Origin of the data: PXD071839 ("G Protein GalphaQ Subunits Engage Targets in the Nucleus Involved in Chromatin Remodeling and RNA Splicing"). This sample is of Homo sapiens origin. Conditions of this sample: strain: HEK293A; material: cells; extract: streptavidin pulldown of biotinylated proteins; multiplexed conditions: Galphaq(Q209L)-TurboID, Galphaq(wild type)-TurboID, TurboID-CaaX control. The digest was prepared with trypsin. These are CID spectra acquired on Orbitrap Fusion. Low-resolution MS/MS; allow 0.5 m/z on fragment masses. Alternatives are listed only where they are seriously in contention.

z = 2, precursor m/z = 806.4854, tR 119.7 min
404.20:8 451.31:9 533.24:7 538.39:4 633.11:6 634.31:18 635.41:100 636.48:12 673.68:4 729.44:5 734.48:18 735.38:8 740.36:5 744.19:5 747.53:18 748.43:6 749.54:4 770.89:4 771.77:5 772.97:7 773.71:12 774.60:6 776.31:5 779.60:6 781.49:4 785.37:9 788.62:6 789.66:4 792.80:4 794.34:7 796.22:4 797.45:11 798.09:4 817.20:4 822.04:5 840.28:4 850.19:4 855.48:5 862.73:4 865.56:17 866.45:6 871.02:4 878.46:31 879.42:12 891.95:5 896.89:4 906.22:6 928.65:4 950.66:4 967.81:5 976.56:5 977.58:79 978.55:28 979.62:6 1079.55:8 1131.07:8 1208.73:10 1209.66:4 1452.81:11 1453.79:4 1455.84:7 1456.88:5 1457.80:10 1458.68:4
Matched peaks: b1 (404.20) | y1 (451.31) | b2 (533.24) | y2 (538.39) | b3 (634.31) | y3 (635.41) | y3 iso1 (636.48) | b4-H2O (729.44) | y4 (734.48) | y4 iso1 (735.38) | b4 (747.53) | b4 iso1 (748.43) | parent-H2O++ (797.45) | y5 (865.56) | y5 iso1 (866.45) | b5 (878.46) | b5 iso1 (879.42) | b6 (977.58) | y6 (978.55) | y6 iso1 (979.62) | y7 (1079.55) | y8 (1208.73) | y8 iso1 (1209.66)
Candidate sequences:
1. [+304.2071]-VETLMVPSK[+304.2071] (very high)
Modified residues: a TMTpro tag on the N-terminus and a TMTpro tag on K9; Monoisotopic mass: 1610.9563 Da; Error: -0.0 ppm; Bonds covered: 8 of 8; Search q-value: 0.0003; From protein: Kinectin (KTN1, Q86UP2); Stretches of unproven order: none